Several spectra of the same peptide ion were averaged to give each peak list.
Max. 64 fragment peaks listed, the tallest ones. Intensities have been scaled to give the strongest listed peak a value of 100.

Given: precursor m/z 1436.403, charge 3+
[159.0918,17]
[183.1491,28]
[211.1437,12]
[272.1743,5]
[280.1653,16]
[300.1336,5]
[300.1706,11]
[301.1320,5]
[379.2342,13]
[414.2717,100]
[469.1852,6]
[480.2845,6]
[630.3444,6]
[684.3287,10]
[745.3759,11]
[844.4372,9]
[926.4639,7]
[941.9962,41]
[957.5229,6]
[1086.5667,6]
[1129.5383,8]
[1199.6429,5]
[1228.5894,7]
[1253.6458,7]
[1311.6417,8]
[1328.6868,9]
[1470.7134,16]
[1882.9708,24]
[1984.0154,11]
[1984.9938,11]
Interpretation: WLLDQAEC(+57.02)IVTLWNGQPISVTPPNFVELEIVDTDPGLK
Match probability: 90%
Competing matches: nothing close
Mods: carbamidomethylation on C8
Theoretical neutral mass: 4306.1872 Da
Share of listed intensity explained: 83%
Taxon: Escherichia coli
Peak labels:
- 159.0918: imm. W
- 183.1491: PI-CO internal
- 211.1437: PI internal
- 272.1743: a2
- 300.1336: NGQ internal
- 300.1706: b2
- 301.1320: WN internal
- 414.2717: y4
- 630.3444: y6
- 684.3287: PPNFVE internal
- 745.3759: y7
- 844.4372: y8
- 941.9962: y17++
- 957.5229: y9
- 1086.5667: y10
- 1129.5383: b9
- 1199.6429: y11
- 1228.5894: b10
- 1311.6417: b11-H2O
- 1328.6868: y12
- 1882.9708: y17
- 1984.0154: y18
- 1984.9938: y18 isotope

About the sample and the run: The specimen is from Escherichia coli. Fragmentation technique: HCD.